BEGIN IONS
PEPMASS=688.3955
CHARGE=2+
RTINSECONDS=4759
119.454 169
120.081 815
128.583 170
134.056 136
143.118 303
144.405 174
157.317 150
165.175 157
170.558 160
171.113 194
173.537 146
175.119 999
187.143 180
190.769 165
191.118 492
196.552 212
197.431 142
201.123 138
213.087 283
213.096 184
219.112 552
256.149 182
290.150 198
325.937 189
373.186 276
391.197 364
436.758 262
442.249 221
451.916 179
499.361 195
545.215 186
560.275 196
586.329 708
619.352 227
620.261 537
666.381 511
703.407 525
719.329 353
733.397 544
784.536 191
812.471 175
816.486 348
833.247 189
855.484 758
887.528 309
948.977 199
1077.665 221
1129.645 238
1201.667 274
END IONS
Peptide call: FAATIPRPFTVR (confidence 0.99)
Mods: none; Precursor mass error: -0.6 ppm; Intensity explained: 36%; Bond coverage: 6 of 11; From protein: Phenylalanine-4-hydroxylase (PAH, A0A671WTF0); Protein's organism: Sparus aurata; Order not fixed by the main ion series: F1-A2, P6-R7, P8-V11
Fragment annotation: {"imm. F": 120.081, "y1": 175.119, "a2": 191.118, "b2": 219.112, "b3": 290.150, "b4-H2O": 373.186, "b4": 391.197, "y7²⁺": 436.758, "y5": 619.352, "y7-NH3": 855.484, "b11": 1201.667}

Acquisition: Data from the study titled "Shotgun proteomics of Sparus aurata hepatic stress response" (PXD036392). Taxonomy: Sparus aurata. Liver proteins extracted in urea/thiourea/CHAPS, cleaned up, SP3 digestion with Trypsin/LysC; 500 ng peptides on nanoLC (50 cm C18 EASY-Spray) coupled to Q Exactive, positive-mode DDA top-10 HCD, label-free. Recorded for this sample: material: liver; trial: overcrowding; time: 54 days. The peptides result from digestion with trypsin. For these measurements the instrument was Q Exactive.